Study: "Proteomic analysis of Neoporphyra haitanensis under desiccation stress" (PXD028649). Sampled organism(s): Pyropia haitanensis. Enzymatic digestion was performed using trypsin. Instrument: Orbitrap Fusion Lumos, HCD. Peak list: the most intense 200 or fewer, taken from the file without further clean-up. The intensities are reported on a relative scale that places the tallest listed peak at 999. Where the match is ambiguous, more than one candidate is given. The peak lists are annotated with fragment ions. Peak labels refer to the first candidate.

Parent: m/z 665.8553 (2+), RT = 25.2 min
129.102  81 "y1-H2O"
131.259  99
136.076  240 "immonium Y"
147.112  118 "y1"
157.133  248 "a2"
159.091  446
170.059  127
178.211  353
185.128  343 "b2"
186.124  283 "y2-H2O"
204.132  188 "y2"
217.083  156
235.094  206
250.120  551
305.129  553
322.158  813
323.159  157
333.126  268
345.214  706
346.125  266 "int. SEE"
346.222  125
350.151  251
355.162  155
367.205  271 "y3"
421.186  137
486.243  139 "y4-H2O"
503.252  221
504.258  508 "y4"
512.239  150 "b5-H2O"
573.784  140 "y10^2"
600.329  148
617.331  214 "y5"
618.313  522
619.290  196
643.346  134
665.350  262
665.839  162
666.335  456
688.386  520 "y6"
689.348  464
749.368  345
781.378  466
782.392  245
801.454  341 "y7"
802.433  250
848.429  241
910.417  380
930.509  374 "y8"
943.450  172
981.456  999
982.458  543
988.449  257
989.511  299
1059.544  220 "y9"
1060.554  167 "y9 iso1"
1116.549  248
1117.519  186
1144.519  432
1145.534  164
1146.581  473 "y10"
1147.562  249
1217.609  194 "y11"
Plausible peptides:
1) LASEELAIHYGK [secure, 99%]
Modified residues: none
Formula: C60H95N15O19
Monoisotopic mass: 1329.6929 Da
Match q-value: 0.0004
Protein match: Uncharacterized protein (I4F81_004371, A0ACC3BVT1)